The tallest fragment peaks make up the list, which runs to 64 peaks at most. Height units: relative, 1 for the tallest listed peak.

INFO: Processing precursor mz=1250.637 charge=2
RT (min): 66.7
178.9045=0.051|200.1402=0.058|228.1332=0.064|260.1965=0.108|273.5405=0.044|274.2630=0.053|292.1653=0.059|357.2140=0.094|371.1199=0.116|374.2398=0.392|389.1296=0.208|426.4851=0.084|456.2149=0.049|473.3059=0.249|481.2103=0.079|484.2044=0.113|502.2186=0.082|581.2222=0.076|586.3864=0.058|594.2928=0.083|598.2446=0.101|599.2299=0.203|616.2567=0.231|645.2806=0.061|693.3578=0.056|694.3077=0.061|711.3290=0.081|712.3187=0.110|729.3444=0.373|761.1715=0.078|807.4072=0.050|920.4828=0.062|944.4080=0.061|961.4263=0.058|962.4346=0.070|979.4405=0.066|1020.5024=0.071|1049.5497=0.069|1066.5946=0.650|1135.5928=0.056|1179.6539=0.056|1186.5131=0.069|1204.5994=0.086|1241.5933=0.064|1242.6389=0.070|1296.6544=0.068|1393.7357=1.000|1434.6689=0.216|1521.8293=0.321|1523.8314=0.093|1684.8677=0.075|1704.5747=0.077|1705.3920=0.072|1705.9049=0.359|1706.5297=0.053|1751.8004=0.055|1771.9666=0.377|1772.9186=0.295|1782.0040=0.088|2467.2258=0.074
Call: DDGTLNISYKPTEPGYYIVNLK, very high, 99%
PTMs: none
Chemical formula: C114H174N26O37
Bond coverage: 15 of 21
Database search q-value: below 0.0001
Observed mass: 2499.259 Da
Peak identities: 200.14 = int(LN-CO), 228.13 = int(LN), 260.20 = y2, 292.17 = int(YK), 357.21 = y3-NH3, 371.12 = b4-H2O, 374.24 = y3, 389.13 = b4, 473.31 = y4, 481.21 = int(PGYY), 484.20 = b5-H2O, 502.22 = b5, 586.39 = y5, 594.29 = b11-NH3(2+), 598.24 = b6-H2O, 599.23 = b6-NH3, 616.26 = b6, 693.36 = int(PGYYIV), 711.33 = b7-H2O, 712.32 = b7-NH3, 729.34 = b7, 961.43 = b9-H2O, 962.43 = b9-H2O+i, 979.44 = b9, 1049.55 = y9-NH3, 1066.59 = y9, 1135.59 = y20(2+), 1204.60 = b11, 1393.74 = y12, 1434.67 = b13, 1521.83 = y13, 1684.87 = y14, 1751.80 = b16

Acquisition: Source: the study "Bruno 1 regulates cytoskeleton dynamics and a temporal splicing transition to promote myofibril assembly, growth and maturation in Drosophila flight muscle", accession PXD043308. Source species: Drosophila melanogaster. Conditions of this sample: material: flight muscle. Proteolytic enzyme: trypsin. The measurements used Q Exactive HF as the mass spectrometer and HCD for fragmentation.